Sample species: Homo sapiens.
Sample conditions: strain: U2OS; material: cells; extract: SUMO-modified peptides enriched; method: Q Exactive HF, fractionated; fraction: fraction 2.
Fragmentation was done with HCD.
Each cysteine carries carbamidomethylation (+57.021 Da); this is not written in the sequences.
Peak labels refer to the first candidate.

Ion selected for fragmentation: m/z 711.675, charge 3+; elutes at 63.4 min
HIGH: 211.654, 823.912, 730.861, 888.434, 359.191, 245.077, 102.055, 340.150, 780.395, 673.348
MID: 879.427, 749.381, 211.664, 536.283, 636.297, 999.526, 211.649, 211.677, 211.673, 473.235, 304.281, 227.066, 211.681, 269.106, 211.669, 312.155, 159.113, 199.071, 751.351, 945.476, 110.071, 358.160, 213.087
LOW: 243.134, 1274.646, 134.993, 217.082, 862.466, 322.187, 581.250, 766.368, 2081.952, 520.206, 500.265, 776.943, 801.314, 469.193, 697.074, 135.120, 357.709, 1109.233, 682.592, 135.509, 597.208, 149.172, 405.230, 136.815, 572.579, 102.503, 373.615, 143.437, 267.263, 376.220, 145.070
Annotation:
  102.055 a1
  110.071 Imm-H
  213.087 PD internal
  217.082 a2
  227.066 b2-H2O
  243.134 LE internal
  245.077 b2
  340.150 b3-H2O
  358.160 b3
  359.191 y3
  469.193 b4-H2O
  473.235 y4
  500.265 y8++
  636.297 y5
  673.348 y11++
  730.861 y12++
  749.381 y6
  780.395 y13++
  823.912 y14++
  862.466 y7
  879.427 y15-H2O++
  888.434 y15++
  999.526 y8
  1274.646 y10
Plausible peptides:
1. EDLESVDAFQHLIYNPDK [high, 99%]
Formula: C95H141N23O33
Monoisotopic mass: 2132.0062 Da
From protein: Zinc finger protein 644 (ZNF644, Q9H582)
Order taken from the database: E1-D2, F9-Q10, P16-K18